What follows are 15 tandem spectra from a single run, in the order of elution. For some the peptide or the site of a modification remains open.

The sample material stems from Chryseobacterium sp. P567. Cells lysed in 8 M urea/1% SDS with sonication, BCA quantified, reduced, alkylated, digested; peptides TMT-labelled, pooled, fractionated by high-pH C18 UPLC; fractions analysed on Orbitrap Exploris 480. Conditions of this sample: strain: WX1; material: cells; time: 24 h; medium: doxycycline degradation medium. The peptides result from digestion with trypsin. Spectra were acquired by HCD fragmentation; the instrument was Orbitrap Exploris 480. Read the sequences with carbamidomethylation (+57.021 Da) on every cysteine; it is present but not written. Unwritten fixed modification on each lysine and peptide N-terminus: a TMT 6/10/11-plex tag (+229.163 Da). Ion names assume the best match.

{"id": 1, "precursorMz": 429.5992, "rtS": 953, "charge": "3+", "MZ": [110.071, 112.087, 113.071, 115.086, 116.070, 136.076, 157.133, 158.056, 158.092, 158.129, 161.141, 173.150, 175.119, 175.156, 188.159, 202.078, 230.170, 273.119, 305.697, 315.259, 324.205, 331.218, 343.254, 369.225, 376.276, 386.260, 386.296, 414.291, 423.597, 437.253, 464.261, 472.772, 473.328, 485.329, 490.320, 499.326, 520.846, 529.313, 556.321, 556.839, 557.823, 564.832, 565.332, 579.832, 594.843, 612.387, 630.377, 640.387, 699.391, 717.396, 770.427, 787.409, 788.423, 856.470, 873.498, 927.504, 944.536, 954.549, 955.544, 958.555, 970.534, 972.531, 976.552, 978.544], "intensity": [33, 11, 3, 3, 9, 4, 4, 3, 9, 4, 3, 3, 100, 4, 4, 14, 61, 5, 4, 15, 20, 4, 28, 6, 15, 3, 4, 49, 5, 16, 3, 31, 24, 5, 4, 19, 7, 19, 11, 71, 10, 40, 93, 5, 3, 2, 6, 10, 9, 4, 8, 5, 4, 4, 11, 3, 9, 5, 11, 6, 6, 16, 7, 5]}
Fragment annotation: [(112.087, "imm(R-NH3)"), (158.092, "y1-NH3"), (175.119, "y1"), (230.170, "intact tag"), (273.119, "y2-NH3"), (315.259, "a1"), (324.205, "y3++"), (343.254, "b1"), (386.296, "a2"), (414.291, "b2"), (423.597, "precursor-H2O+++"), (437.253, "y5++"), (464.261, "y6-NH3++"), (472.772, "y6++"), (490.320, "b5-H2O++"), (499.326, "b5++"), (556.839, "b6++"), (612.387, "a4"), (630.377, "y3-NH3"), (640.387, "b4"), (699.391, "PEKD internal"), (856.470, "y5-NH3"), (873.498, "y5"), (927.504, "y6-NH3"), (944.536, "y6")]
Sequence: IAPEKDR, 0.95
Calculated monoisotopic mass: 1285.7760 Da
Order not fixed by the main ion series: P3-E4

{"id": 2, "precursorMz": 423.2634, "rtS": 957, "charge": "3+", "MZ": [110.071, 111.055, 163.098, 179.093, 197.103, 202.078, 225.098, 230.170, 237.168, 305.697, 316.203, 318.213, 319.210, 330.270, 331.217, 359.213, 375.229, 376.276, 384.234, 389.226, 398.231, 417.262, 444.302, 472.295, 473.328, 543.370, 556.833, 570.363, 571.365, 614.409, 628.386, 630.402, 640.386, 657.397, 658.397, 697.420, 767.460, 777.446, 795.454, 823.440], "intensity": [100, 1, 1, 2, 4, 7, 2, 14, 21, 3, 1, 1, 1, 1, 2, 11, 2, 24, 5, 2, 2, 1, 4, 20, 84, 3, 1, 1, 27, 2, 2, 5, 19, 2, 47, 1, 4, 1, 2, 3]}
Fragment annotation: [(110.071, "imm(H)"), (197.103, "SH-CO internal"), (225.098, "SH internal"), (230.170, "intact tag"), (237.168, "y2++"), (305.697, "y3++"), (331.217, "a1"), (359.213, "b1"), (376.276, "y1"), (389.226, "b5-H2O++"), (398.231, "b5++"), (417.262, "precursor-H2O+++"), (444.302, "a2"), (472.295, "b2"), (473.328, "y2"), (543.370, "a3"), (571.365, "b3"), (630.402, "a4"), (640.386, "b4-H2O"), (658.397, "b4"), (697.420, "y4"), (767.460, "a5"), (777.446, "b5-H2O"), (795.454, "b5")]
Sequence: ELVSHPK, 0.50; else EIVSHPK, 0.50
Mass alone cannot separate the I and L versions.

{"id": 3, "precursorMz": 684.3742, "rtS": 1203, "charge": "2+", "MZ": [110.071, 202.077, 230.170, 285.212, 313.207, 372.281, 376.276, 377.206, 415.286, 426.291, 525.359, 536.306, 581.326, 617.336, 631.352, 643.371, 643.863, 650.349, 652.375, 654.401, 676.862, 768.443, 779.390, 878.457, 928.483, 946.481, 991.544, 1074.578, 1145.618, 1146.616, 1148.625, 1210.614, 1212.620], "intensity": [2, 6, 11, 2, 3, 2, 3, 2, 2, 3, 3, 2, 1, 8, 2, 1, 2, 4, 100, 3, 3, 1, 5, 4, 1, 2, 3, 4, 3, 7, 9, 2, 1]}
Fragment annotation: [(230.170, "intact tag"), (376.276, "y1"), (377.206, "b1"), (426.291, "b2-CH4SO"), (525.359, "b3-CH4SO"), (536.306, "y2"), (650.349, "y3"), (652.375, "precursor-CH4SO++"), (654.401, "b4-CH4SO"), (768.443, "b5-CH4SO"), (779.390, "y4"), (878.457, "y5"), (991.544, "y6")]
Sequence: M(ox)LVENCK, 0.90
Calculated monoisotopic mass: 1366.7354 Da
Order not fixed by the main ion series: none

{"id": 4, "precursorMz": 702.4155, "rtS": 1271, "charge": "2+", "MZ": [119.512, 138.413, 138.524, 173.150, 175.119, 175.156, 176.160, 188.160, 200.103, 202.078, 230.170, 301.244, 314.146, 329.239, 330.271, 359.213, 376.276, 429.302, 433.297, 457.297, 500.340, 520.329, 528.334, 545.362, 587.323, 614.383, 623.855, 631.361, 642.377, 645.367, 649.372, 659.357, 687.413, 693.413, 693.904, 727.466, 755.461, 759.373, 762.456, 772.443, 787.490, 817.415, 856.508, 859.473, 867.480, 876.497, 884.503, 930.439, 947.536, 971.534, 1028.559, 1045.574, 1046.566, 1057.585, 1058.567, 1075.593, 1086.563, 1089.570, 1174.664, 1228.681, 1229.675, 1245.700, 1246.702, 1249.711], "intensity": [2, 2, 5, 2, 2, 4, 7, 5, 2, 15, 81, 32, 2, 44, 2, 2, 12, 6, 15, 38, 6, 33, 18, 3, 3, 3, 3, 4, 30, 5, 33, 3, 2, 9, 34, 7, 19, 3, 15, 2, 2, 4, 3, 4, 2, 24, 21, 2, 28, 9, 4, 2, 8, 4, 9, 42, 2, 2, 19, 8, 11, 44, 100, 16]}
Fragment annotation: [(200.103, "QA internal"), (230.170, "intact tag"), (301.244, "a1"), (314.146, "QAN internal"), (329.239, "b1"), (376.276, "y1"), (429.302, "a2"), (433.297, "y2"), (457.297, "b2"), (500.340, "a3"), (520.329, "y3"), (528.334, "b3"), (614.383, "a4"), (631.361, "y4-H2O"), (642.377, "b4"), (649.372, "y4"), (693.413, "precursor-H2O++"), (693.904, "precursor-NH3++"), (727.466, "a5"), (755.461, "b5"), (762.456, "y5"), (856.508, "a6"), (859.473, "y6-NH3"), (867.480, "b6-NH3"), (876.497, "y6"), (884.503, "b6"), (947.536, "y7"), (971.534, "b7"), (1028.559, "b8"), (1057.585, "y8-H2O"), (1058.567, "y8-NH3"), (1075.593, "y8")]
Sequence: VQANIESGK, 0.99
Calculated monoisotopic mass: 1402.8186 Da
Order not fixed by the main ion series: none

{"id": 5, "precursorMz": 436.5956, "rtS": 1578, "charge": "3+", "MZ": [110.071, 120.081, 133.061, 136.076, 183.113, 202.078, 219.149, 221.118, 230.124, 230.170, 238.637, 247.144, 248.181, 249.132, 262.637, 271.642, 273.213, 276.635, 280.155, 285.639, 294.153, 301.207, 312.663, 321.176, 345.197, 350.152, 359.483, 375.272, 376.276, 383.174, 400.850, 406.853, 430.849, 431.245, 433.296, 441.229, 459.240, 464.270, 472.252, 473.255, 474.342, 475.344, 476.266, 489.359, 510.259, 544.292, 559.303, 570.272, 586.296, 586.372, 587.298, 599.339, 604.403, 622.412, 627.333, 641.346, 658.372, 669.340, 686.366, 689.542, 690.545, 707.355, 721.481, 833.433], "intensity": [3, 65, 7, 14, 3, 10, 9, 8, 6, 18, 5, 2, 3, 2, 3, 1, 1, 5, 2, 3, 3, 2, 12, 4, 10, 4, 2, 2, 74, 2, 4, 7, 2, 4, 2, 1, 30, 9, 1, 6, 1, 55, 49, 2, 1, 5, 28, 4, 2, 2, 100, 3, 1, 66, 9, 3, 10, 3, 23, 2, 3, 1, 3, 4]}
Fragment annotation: [(120.081, "imm(F)"), (219.149, "VF-CO internal"), (230.170, "intact tag"), (247.144, "VF internal"), (345.197, "b1"), (376.276, "y1"), (431.245, "a2"), (441.229, "b2-H2O"), (459.240, "b2"), (475.344, "y2"), (559.303, "a3"), (570.272, "b3-NH3"), (587.298, "b3"), (604.403, "y3-H2O"), (622.412, "y3"), (658.372, "a4"), (669.340, "b4-NH3"), (686.366, "b4"), (721.481, "y4"), (833.433, "b5")]
Sequence: DNQVFVK, 0.99
Calculated monoisotopic mass: 1306.7651 Da
Order not fixed by the main ion series: none

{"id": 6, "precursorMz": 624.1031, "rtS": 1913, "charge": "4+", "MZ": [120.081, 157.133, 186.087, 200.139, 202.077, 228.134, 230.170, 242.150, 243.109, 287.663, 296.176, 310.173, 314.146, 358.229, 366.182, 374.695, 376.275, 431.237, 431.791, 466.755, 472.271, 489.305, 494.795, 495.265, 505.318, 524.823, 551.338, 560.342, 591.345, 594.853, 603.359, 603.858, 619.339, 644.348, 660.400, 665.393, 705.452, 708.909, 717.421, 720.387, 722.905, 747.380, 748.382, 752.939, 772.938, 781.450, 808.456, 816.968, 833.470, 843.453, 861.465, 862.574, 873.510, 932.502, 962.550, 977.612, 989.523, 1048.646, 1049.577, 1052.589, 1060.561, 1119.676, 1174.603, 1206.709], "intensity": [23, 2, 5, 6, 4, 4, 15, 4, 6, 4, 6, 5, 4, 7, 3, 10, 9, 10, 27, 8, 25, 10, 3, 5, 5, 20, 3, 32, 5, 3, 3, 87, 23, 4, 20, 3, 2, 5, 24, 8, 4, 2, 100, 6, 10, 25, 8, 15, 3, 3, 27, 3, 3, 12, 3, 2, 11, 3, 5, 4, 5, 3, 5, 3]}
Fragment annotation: [(120.081, "imm(F)"), (186.087, "AN internal"), (200.139, "NL-CO internal"), (228.134, "NL internal"), (230.170, "intact tag"), (242.150, "IAG internal"), (243.109, "GAN internal"), (314.146, "AGAN internal"), (358.229, "b1"), (376.275, "y1"), (431.791, "y3++"), (472.271, "b2"), (489.305, "y4++"), (505.318, "y2"), (524.823, "y5++"), (551.338, "y6-H2O++"), (560.342, "y6++"), (591.345, "a3"), (594.853, "y7-H2O++"), (603.858, "y7++"), (619.339, "b3"), (660.400, "y8++"), (708.909, "y9-NH3++"), (717.421, "y9++"), (720.387, "a4"), (748.382, "b4"), (752.939, "y10++"), (772.938, "y11-NH3++"), (781.450, "y11++"), (808.456, "y12-NH3++"), (816.968, "y12++"), (833.470, "a5"), (843.453, "b5-H2O"), (861.465, "b5"), (862.574, "y3"), (873.510, "y13++"), (932.502, "b6"), (989.523, "b7"), (1048.646, "y5"), (1060.561, "b8"), (1119.676, "y6"), (1174.603, "b9"), (1206.709, "y7")]
Sequence: QNFEIAGANLSAADKEK, 0.99
Calculated monoisotopic mass: 2492.3843 Da
Order not fixed by the main ion series: none

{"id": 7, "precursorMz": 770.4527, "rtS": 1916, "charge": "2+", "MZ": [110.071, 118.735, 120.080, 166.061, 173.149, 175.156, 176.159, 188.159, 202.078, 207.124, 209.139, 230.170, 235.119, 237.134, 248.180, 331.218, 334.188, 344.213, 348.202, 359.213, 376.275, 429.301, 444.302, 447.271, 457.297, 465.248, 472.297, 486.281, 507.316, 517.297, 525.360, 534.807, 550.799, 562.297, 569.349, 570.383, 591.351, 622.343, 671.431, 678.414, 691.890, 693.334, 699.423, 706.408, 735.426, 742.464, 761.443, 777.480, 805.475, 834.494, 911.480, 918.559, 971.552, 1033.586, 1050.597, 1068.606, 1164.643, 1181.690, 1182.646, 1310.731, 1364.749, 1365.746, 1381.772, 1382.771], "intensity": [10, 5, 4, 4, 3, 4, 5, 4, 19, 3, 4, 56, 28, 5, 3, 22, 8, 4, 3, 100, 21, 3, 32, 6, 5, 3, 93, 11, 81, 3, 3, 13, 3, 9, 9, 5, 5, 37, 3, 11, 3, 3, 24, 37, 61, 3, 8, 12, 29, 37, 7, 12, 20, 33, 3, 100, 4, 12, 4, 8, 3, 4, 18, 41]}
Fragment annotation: [(110.071, "imm(H)"), (207.124, "PH-CO internal"), (209.139, "HV-CO internal"), (230.170, "intact tag"), (235.119, "PH internal"), (237.134, "HV internal"), (331.218, "a1"), (334.188, "PHV internal"), (348.202, "LPH internal"), (359.213, "b1"), (376.275, "y1"), (444.302, "a2"), (447.271, "LPHV internal"), (465.248, "HVID internal"), (472.297, "b2"), (486.281, "y6++"), (507.316, "y2"), (517.297, "b7++"), (534.807, "y7++"), (562.297, "PHVID internal"), (569.349, "b3"), (591.351, "y8++"), (622.343, "y3"), (678.414, "a4"), (693.334, "PHVIDM internal"), (706.408, "b4"), (735.426, "y4"), (761.443, "precursor-H2O++"), (777.480, "a5"), (805.475, "b5"), (834.494, "y5"), (918.559, "b6"), (971.552, "y6"), (1033.586, "b7"), (1050.597, "y7-H2O"), (1068.606, "y7"), (1181.690, "y8")]
Sequence: ELPHVIDMK, 0.99
Calculated monoisotopic mass: 1538.8896 Da
Order not fixed by the main ion series: none

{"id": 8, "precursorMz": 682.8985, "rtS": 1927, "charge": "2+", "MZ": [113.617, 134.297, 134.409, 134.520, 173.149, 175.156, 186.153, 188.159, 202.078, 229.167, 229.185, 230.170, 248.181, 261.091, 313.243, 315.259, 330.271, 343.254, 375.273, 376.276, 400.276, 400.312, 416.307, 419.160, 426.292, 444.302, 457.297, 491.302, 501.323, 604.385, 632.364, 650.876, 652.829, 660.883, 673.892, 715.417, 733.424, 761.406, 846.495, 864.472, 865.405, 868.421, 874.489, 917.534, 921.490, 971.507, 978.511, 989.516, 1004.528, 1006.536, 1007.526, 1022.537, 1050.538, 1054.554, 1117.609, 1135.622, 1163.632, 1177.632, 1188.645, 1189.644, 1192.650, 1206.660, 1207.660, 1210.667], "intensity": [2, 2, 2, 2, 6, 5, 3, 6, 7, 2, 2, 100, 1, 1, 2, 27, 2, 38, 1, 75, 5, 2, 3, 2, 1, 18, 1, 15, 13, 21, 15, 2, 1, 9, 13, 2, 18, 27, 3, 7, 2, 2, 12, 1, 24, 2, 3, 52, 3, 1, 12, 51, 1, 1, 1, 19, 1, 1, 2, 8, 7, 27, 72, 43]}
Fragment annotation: [(230.170, "intact tag"), (261.091, "ME internal"), (315.259, "a1"), (343.254, "b1"), (376.276, "y1"), (416.307, "a2"), (419.160, "TGME internal"), (426.292, "b2-H2O"), (444.302, "b2"), (491.302, "y2"), (501.323, "b3"), (604.385, "y3"), (632.364, "b4"), (673.892, "precursor-H2O++"), (715.417, "y4-H2O"), (733.424, "y4"), (761.406, "b5"), (846.495, "a6"), (864.472, "y5"), (874.489, "b6"), (921.490, "y6"), (971.507, "b7-H2O"), (989.516, "b7"), (1004.528, "y7-H2O"), (1022.537, "y7")]
Sequence: LTGMELDK, 0.99
Calculated monoisotopic mass: 1363.7787 Da
Order not fixed by the main ion series: none

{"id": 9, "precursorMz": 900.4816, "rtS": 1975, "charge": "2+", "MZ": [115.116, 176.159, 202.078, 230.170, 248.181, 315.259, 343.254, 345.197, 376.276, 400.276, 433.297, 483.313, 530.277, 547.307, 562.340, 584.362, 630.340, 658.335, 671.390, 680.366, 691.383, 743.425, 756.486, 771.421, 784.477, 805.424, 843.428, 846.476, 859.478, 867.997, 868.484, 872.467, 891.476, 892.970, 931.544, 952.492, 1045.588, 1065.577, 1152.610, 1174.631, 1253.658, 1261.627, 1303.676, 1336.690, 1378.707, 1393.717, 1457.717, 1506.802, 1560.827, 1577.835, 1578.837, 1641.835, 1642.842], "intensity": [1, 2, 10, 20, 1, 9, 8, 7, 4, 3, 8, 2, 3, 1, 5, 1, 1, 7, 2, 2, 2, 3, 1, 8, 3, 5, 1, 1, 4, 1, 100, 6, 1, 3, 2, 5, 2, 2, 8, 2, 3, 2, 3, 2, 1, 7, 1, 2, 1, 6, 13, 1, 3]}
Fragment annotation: [(230.170, "intact tag"), (315.259, "a1"), (343.254, "b1"), (376.276, "y1"), (400.276, "b2"), (433.297, "y2"), (483.313, "b3-CH4SO"), (547.307, "b3"), (562.340, "y3"), (584.362, "b4-CH4SO"), (671.390, "b5-CH4SO"), (691.383, "y4"), (784.477, "b6-CH4SO"), (805.424, "y5"), (868.484, "precursor-CH4SO++"), (891.476, "precursor-H2O++"), (931.544, "b7-CH4SO"), (952.492, "y6"), (1045.588, "b8-CH4SO"), (1065.577, "y7"), (1152.610, "y8"), (1174.631, "b9-CH4SO"), (1253.658, "y9"), (1303.676, "b10-CH4SO"), (1336.690, "y10-CH4SO"), (1393.717, "y11-CH4SO"), (1457.717, "y11")]
Sequence: IGM(ox)TSLFNEEGK, 0.99
Calculated monoisotopic mass: 1798.9541 Da
Order not fixed by the main ion series: none

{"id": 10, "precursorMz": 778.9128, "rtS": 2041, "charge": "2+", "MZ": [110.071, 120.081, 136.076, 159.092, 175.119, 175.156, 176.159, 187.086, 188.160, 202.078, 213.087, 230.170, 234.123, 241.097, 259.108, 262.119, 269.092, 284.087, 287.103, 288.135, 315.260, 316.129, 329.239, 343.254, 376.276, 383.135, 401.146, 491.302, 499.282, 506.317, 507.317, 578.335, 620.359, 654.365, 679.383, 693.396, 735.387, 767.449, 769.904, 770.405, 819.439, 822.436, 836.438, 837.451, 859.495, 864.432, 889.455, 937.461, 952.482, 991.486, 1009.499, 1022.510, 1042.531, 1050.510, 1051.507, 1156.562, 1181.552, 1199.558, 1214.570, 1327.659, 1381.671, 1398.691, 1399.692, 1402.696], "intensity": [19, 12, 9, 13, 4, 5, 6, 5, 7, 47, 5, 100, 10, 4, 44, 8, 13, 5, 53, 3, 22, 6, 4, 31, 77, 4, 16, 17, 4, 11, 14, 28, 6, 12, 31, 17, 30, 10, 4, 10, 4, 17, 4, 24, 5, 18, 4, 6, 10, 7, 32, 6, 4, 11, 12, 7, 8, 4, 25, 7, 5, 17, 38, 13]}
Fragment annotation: [(136.076, "imm(Y)"), (159.092, "imm(W)"), (230.170, "intact tag"), (315.260, "a1"), (343.254, "b1"), (376.276, "y1"), (506.317, "b2"), (507.317, "y2"), (620.359, "b3"), (693.396, "y3"), (735.387, "b4"), (769.904, "precursor-H2O++"), (770.405, "precursor-NH3++"), (822.436, "y4"), (836.438, "a5"), (864.432, "b5"), (937.461, "y5"), (1022.510, "a6"), (1050.510, "b6"), (1051.507, "y6"), (1181.552, "b7"), (1214.570, "y7")]
Sequence: IYNDEWMK, 0.99
Calculated monoisotopic mass: 1555.8110 Da
Order not fixed by the main ion series: none

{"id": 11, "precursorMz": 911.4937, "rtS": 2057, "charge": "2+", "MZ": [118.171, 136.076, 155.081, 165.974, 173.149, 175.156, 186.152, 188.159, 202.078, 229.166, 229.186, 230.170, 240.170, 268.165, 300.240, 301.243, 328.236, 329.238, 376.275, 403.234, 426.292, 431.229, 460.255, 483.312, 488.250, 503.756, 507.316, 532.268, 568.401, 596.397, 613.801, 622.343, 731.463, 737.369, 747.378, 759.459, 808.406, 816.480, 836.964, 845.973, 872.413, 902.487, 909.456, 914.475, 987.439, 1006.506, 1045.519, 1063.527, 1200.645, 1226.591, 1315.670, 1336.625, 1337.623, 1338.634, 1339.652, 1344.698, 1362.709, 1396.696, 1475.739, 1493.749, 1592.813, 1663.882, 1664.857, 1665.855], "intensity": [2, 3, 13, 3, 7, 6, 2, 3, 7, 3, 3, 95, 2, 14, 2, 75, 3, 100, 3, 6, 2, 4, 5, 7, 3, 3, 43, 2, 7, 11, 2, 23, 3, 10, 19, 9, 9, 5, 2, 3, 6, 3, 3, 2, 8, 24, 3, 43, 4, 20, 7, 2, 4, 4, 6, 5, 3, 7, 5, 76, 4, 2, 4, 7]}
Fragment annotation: [(136.076, "imm(Y)"), (155.081, "PG internal"), (230.170, "intact tag"), (268.165, "PGL internal"), (301.243, "a1"), (329.238, "b1"), (426.292, "b2"), (431.229, "PGLY internal"), (483.312, "b3"), (488.250, "PGLYG internal"), (503.756, "y7++"), (507.316, "y2"), (532.268, "y8++"), (568.401, "a4"), (596.397, "b4"), (613.801, "y9++"), (622.343, "y3"), (731.463, "a5"), (737.369, "y4"), (747.378, "y12++"), (759.459, "b5"), (808.406, "y5"), (816.480, "b6"), (836.964, "b12++"), (902.487, "precursor-H2O++"), (909.456, "y6"), (1006.506, "y7"), (1045.519, "y8-H2O"), (1063.527, "y8"), (1200.645, "b10"), (1226.591, "y9"), (1315.670, "b11"), (1396.696, "y11"), (1475.739, "y12-H2O"), (1493.749, "y12")]
Sequence: VPGLYGPTADDKM, 0.99
Calculated monoisotopic mass: 1820.9748 Da
Order not fixed by the main ion series: none

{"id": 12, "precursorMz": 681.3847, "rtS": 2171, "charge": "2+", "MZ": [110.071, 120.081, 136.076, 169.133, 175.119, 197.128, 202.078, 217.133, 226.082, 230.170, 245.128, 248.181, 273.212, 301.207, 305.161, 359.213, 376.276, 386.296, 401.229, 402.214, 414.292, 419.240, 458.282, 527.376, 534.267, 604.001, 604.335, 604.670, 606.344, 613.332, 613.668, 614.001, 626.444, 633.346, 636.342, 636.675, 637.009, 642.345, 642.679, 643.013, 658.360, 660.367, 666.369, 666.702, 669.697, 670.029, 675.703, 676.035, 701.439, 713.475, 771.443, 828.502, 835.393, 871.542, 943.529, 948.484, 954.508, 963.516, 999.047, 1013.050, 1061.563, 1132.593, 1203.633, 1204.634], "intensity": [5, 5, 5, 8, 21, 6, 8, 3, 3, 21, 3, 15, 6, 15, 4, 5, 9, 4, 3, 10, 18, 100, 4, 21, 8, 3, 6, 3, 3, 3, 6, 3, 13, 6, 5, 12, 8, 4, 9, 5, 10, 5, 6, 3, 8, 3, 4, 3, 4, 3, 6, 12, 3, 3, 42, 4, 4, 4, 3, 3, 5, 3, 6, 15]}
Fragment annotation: [(120.081, "imm(F)"), (175.119, "y1"), (217.133, "PF-CO internal"), (230.170, "intact tag"), (245.128, "PF internal"), (273.212, "a1"), (301.207, "b1"), (305.161, "y2-NH3"), (386.296, "a2"), (401.229, "y3-H2O"), (402.214, "y3-NH3"), (414.292, "b2"), (419.240, "y3"), (527.376, "b3"), (534.267, "y4"), (626.444, "b4"), (713.475, "b5"), (828.502, "b6"), (835.393, "y7"), (943.529, "b7"), (948.484, "y8"), (1061.563, "y9")]
Sequence: ALLVSDDPFR, 0.99
Calculated monoisotopic mass: 1360.7554 Da
Order not fixed by the main ion series: P8-F9

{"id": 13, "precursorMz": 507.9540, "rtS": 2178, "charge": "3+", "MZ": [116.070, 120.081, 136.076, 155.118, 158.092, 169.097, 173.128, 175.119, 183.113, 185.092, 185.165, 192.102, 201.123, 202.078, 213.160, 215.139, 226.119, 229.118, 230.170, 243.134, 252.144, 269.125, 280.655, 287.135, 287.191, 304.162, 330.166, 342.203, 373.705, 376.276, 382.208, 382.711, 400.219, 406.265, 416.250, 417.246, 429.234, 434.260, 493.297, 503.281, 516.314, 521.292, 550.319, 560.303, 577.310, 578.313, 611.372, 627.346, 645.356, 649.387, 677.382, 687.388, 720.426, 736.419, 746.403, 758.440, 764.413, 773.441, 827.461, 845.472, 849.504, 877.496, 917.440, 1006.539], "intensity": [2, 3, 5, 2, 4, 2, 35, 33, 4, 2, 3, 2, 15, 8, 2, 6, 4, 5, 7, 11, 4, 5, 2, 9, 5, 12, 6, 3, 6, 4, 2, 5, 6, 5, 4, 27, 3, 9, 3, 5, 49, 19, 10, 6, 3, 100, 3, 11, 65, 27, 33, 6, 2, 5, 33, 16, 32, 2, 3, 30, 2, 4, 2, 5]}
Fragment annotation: [(120.081, "imm(F)"), (158.092, "y1-NH3"), (173.128, "SL-CO internal"), (175.119, "y1"), (183.113, "SL-H2O internal"), (185.165, "VI-CO internal"), (201.123, "SL internal"), (213.160, "VI internal"), (215.139, "LE-CO internal"), (229.118, "EV internal"), (230.170, "intact tag"), (243.134, "LE internal"), (287.135, "y2-NH3"), (287.191, "b1"), (304.162, "y2"), (330.166, "SLE internal"), (342.203, "LEV internal"), (400.219, "y3-NH3"), (406.265, "a2"), (416.250, "b2-H2O"), (417.246, "y3"), (429.234, "VSLE internal"), (434.260, "b2"), (493.297, "a3"), (503.281, "b3-H2O"), (516.314, "y4"), (521.292, "b3"), (550.319, "a4"), (560.303, "b4-H2O"), (578.313, "b4"), (627.346, "y5-H2O"), (645.356, "y5"), (649.387, "a5"), (677.382, "b5"), (736.419, "a6"), (746.403, "b6-H2O"), (758.440, "y6"), (764.413, "b6"), (827.461, "y7-H2O"), (845.472, "y7"), (849.504, "a7"), (877.496, "b7"), (1006.539, "b8")]
Sequence: GFSGVSLEVIER, 0.99
Calculated monoisotopic mass: 1520.8401 Da
Order not fixed by the main ion series: none

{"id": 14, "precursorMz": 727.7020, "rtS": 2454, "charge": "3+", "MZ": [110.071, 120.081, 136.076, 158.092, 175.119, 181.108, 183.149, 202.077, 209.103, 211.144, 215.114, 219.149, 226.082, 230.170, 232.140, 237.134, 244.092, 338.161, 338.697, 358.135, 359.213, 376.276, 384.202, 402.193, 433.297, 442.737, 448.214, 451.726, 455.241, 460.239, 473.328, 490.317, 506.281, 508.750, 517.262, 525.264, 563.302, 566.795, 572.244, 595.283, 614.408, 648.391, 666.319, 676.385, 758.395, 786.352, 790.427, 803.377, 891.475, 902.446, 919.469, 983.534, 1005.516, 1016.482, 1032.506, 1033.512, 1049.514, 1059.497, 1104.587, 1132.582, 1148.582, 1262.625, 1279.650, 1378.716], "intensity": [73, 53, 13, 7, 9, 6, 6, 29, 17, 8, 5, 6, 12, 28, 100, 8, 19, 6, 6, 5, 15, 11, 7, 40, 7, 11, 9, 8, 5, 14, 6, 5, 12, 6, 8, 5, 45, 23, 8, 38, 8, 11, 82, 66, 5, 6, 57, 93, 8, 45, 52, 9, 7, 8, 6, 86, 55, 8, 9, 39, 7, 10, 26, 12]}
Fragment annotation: [(110.071, "imm(H)"), (120.081, "imm(F)"), (158.092, "y1-NH3"), (175.119, "y1"), (181.108, "HA-CO internal"), (209.103, "HA internal"), (215.114, "y2-NH3"), (226.082, "NE-H2O internal"), (230.170, "intact tag"), (232.140, "y2"), (237.134, "VH internal"), (244.092, "NE internal"), (358.135, "NEN internal"), (359.213, "b1"), (384.202, "FVH internal"), (402.193, "y7++"), (448.214, "y4"), (451.726, "y8++"), (455.241, "FVHA internal"), (506.281, "b2"), (525.264, "y9++"), (563.302, "b3"), (595.283, "y5"), (648.391, "a4"), (666.319, "y6"), (676.385, "b4"), (758.395, "b11++"), (786.352, "y7-NH3"), (790.427, "b5"), (803.377, "y7"), (891.475, "a6"), (902.446, "y8"), (919.469, "b6"), (1005.516, "a7"), (1016.482, "b7-NH3"), (1033.512, "b7"), (1049.514, "y9"), (1104.587, "a8"), (1132.582, "b8"), (1148.582, "y10"), (1262.625, "y11"), (1279.650, "b9"), (1378.716, "b10")]
Sequence: EFGLNENVFVHAFTDGR, 0.99
Calculated monoisotopic mass: 2180.0854 Da
Order not fixed by the main ion series: T14-D15

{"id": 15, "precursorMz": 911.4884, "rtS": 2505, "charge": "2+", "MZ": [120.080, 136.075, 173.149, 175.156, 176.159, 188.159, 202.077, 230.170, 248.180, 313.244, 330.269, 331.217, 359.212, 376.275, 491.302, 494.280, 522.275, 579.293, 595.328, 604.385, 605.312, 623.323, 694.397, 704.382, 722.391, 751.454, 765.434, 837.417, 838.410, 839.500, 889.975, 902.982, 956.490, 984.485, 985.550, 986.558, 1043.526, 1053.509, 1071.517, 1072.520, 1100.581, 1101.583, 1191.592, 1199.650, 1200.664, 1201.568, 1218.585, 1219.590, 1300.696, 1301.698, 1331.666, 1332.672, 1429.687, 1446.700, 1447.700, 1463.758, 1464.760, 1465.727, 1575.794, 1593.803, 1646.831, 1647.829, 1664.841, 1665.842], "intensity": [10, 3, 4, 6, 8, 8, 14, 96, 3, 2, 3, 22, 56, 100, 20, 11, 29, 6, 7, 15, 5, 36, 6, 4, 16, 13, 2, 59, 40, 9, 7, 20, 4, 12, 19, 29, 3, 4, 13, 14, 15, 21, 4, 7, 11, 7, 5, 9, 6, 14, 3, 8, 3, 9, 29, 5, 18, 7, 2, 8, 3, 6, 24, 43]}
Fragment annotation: [(120.080, "imm(F)"), (136.075, "imm(Y)"), (230.170, "intact tag"), (331.217, "a1"), (359.212, "b1"), (376.275, "y1"), (491.302, "y2"), (494.280, "a2"), (522.275, "b2"), (595.328, "a3"), (604.385, "y3"), (605.312, "b3-H2O"), (623.323, "b3"), (694.397, "a4"), (704.382, "b4-H2O"), (722.391, "b4"), (751.454, "y4"), (837.417, "b5"), (956.490, "a6"), (984.485, "b6"), (985.550, "y6"), (1043.526, "a7"), (1053.509, "b7-H2O"), (1071.517, "b7"), (1072.520, "b7 13C"), (1100.581, "y7"), (1101.583, "y7 13C"), (1199.650, "y8"), (1218.585, "b8"), (1300.696, "y9"), (1331.666, "b9"), (1446.700, "b10"), (1463.758, "y10")]
Sequence: EYTVDFSFLDK, 0.99
Calculated monoisotopic mass: 1820.9602 Da
Order not fixed by the main ion series: none